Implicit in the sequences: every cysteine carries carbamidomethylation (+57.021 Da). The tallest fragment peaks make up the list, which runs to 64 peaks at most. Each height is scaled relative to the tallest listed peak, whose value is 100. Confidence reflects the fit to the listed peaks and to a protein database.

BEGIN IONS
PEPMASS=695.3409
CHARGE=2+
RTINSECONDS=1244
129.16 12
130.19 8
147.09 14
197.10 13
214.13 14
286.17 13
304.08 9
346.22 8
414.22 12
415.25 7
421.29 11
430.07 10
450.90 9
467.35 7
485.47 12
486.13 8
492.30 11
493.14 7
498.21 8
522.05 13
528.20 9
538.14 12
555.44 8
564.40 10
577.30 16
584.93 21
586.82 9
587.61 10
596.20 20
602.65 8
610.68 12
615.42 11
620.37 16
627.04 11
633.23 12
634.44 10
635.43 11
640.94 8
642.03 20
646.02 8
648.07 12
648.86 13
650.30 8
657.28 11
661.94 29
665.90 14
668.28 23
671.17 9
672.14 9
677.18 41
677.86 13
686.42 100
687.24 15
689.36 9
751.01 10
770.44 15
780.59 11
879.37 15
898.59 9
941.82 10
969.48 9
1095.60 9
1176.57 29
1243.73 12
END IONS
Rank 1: GRPSLVCGAAGCGK
How sure: 0.99
Next best: nothing close
Modified residues: only the fixed ones
Molecular formula: C55H96N20O18S2
Calculated mass: 1388.6653 Da
Matched intensity: 31%
Precursor neutral mass: 1388.667 Da
Fragment assignments: 129.16 [y1-H2O], 147.09 [y1], 197.10 [b2-NH3], 214.13 [b2], 346.22 [y3-H2O], 421.29 [y4], 492.30 [y5], 620.37 [y7], 686.42 [parent-H2O 2+], 770.44 [b7], 879.37 [y9], 898.59 [b9], 969.48 [b10], 1176.57 [y12]

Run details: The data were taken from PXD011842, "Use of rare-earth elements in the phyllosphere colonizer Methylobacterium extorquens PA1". The sample was prepared from Methylorubrum extorquens PA1. Peptides were generated by digestion with trypsin. The measurements used Orbitrap Fusion as the mass spectrometer and HCD for fragmentation. Fragment m/z values are accurate only to about 0.5.